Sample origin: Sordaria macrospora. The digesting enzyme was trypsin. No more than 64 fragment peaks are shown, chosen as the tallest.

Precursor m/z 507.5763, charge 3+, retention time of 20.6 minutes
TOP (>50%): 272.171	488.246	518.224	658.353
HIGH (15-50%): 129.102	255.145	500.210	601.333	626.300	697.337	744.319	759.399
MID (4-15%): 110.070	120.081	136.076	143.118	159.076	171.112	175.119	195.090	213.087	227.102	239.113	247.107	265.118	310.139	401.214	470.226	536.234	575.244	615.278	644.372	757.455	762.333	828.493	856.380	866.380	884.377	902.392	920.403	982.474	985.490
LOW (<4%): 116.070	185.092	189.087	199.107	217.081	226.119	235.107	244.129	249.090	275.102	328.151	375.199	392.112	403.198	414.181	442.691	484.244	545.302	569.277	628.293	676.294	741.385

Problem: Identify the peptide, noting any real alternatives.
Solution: EYKDPETGLSEPR
Estimated probability: 90%

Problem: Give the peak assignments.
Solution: y1 (175.119), y2 (272.171), y3 (401.214), y4 (488.246), y5 (601.333), y6 (658.353), y7 (759.399), y9 (985.490), b4 (536.234), b6 (762.333), b8 (920.403), y2-NH3 (255.145), y7-H2O (741.385), y9-H2O++ (484.244), b2-H2O (275.102), b3-H2O (403.198), b4-H2O (518.224), b5-H2O (615.278), b6-H2O (744.319), b8-H2O (902.392), a2 (265.118), GL-CO internal (143.118), TG internal (159.076), GL internal (171.112), DP-CO internal (185.092), SE-CO internal (189.087), PE-CO internal (199.107), DP internal (213.087), SE internal (217.081), PE internal (227.102), KD internal (244.129), PET-H2O internal (310.139), PET internal (328.151), KDPE internal (470.226), imm(Y) (136.076)
Apparently also in the isolation window: THPYGHAIVAGIER, 3+, precursor 507.60. Ions: b2 (239.113), y5 (545.302), y6 (644.372), y7 (757.455), y8 (828.493)